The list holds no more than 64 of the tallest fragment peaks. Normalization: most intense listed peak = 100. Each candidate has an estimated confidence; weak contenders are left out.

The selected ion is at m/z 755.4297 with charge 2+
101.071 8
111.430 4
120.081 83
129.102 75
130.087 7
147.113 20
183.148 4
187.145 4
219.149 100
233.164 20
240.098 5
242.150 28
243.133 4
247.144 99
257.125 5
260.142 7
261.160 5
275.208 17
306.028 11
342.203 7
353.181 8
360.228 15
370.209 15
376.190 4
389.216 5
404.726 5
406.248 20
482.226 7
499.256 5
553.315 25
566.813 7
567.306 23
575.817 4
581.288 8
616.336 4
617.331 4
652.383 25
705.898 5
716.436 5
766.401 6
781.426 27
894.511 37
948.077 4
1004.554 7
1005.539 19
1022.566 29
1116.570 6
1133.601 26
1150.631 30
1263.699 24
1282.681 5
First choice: VFLQQLEVFMKK
Estimated probability: 99%
Alternative assignments: n/a
Calculated mass: 1508.8425 Da
Mass error: +1.5 ppm
Matched intensity: 90%
Cleavages seen: 11 of 11
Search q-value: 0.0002
Stretches of unproven order: none
Peak identities:
101.071,Imm-Q
120.081,Imm-F
129.102,y1-H2O
130.087,y1-NH3
147.113,y1
219.149,a2
233.164,internal-FL-CO
242.150,internal-LQ
243.133,internal-LE
247.144,b2
257.125,internal-QQ
260.142,internal-MK
261.160,internal-FL
275.208,y2
342.203,internal-LEV
360.228,b3
370.209,internal-LQQ
389.216,y3-NH3
406.248,y3
553.315,y4
566.813,y9-H2O(2+)
567.306,y9-NH3(2+)
575.817,y9(2+)
616.336,b5
652.383,y5
705.898,y11(2+)
781.426,y6
894.511,y7
1004.554,y8-H2O
1005.539,y8-NH3
1022.566,y8
1133.601,y9-NH3
1150.631,y9
1263.699,y10

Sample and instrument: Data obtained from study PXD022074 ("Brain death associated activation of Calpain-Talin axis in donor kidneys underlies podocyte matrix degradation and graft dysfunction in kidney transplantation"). Sample: Homo sapiens. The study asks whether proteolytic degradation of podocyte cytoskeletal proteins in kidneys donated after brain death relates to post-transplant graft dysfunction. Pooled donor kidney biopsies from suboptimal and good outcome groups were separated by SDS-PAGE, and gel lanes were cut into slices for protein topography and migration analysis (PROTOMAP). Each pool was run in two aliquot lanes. The proteins underwent trypsin digestion. Instrument of acquisition: Q Exactive HF.